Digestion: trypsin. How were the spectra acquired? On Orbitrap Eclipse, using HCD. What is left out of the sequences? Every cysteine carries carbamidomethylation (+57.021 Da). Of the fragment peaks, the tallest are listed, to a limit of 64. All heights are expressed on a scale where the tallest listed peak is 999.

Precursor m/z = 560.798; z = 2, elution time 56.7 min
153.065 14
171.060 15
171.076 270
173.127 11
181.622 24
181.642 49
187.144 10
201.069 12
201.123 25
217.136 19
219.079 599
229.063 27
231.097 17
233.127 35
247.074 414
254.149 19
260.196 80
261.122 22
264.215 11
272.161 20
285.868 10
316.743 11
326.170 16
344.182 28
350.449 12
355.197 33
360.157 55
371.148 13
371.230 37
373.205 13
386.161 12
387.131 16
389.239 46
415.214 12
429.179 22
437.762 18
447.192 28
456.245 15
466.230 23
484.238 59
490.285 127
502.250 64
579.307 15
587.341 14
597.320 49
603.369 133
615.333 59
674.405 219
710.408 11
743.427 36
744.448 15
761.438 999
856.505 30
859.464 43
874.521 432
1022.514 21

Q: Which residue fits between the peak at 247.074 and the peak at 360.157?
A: The residue matching the gap of 113.083 is leucine or isoleucine (L/I), residue mass 113.084.

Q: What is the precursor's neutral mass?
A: 1119.581 Da, which is the difference m/z − 1.00728 multiplied by 2.

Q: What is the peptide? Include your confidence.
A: DMISALTELK
Reliability: firm

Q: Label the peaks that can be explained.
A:
260.196 y2+
389.239 y3+
490.285 y4+
603.369 y5+
674.405 y6+
761.438 y7+
874.521 y8+
437.762 y8++
247.074 b2+
360.157 b3+
447.192 b4+
371.230 y3-H2O+
743.427 y7-H2O+
856.505 y8-H2O+
229.063 b2-H2O+
429.179 b4-H2O+
219.079 a2+
173.127 int. IS-CO
201.123 int. IS
231.097 int. TE
254.149 int. ISA-H2O
272.161 int. ISA
326.170 int. LTE-H2O
344.182 int. LTE
373.205 int. SALT
415.214 int. ALTE

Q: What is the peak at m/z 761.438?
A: You are looking at y7+ at m/z 761.438, which corresponds to the last 7 residues (SALTELK), charge 1+.